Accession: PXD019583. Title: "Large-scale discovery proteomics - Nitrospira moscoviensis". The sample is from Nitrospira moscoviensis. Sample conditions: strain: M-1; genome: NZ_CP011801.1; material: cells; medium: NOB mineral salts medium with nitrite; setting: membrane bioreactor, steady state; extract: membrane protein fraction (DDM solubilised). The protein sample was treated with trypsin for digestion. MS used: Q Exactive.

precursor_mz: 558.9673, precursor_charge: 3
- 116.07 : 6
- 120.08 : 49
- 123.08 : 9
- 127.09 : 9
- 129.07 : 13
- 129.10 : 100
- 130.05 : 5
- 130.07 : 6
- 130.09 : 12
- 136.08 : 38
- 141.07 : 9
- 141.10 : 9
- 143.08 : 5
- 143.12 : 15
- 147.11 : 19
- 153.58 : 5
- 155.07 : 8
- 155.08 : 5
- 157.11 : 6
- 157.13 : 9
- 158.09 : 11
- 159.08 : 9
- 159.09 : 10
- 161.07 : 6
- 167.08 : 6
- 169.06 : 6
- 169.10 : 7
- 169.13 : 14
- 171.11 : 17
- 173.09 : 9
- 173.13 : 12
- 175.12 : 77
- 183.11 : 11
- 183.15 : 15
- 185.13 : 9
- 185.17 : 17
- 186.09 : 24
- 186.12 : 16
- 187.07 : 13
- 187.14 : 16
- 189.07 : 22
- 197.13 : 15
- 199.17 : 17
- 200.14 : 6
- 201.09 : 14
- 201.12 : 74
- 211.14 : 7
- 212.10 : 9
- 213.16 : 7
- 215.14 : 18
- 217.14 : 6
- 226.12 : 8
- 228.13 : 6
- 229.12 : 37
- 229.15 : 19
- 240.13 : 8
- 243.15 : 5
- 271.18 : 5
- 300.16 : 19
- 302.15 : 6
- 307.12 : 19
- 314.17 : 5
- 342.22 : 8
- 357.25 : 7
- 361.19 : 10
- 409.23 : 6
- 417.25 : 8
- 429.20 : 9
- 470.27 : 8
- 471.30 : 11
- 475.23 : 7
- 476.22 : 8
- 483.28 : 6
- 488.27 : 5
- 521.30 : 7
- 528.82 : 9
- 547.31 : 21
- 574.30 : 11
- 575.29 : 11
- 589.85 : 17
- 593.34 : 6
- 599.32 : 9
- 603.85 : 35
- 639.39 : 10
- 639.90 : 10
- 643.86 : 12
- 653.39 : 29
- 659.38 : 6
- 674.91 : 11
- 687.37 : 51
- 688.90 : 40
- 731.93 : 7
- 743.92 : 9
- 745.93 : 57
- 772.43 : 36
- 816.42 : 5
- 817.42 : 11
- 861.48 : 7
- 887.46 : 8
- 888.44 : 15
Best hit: MGLSTEQIRLEIER, 99%
Modified residues: none
Calculated monoisotopic mass: 1673.8771 Da
Mass error: +1.8 ppm
Organism: Nitrospira moscoviensis
Precursor neutral mass: 1673.880 Da
Order not shown by the fragments: Q7-E11, I12-E13
Fragment ions: y1 = 175.12 | y11^2 = 687.37 | y13^2 = 772.43 | b2 = 189.07 | y10^2 = 643.86 | y1-17 = 158.09 | y12^2 = 743.92 | y8^2 = 528.82 | y3 = 417.25 | b3 = 302.15 | y1-18 = 157.11 | a2 = 161.07 | y9^2 = 593.34